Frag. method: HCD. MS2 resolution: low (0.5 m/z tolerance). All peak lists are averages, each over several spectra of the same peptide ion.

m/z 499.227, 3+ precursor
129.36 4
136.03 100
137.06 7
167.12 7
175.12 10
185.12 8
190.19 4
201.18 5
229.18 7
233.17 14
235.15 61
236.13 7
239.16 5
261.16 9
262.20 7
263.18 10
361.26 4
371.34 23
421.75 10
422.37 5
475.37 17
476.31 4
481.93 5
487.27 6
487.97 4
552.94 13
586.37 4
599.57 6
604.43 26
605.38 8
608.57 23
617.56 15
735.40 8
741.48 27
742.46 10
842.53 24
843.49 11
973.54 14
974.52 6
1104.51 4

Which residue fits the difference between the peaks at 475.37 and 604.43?
The spacing comes out at 129.06. That corresponds to glutamate (E), residue mass 129.04.

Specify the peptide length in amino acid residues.
Residue count: 12.

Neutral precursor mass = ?
The m/z less the proton mass (1.00728), all multiplied by 3, is 1494.659 Da.

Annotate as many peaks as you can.
mz,ion
175.12,y1+
361.26,y3+
475.37,y4+
604.43,y5+
741.48,y6+
371.34,y6++
842.53,y7+
421.75,y7++
973.54,y8+
487.27,y8++
1104.51,y9+
552.94,y9++
617.56,y10++
263.18,b2+
586.37,y5-H2O+
235.15,a2+
136.03,imm(Y)
476.31,y4+ M+1
605.38,y5+ M+1
742.46,y6+ M+1
843.49,y7+ M+1
974.52,y8+ M+1

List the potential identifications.
1. YVEMMTHENVSR - 0.99

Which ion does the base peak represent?
m/z 136.03 = imm(Y); the immonium ion of tyrosine.

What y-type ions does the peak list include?
y1, y3, y4, y5, y6, y7, y8, y9 and y10.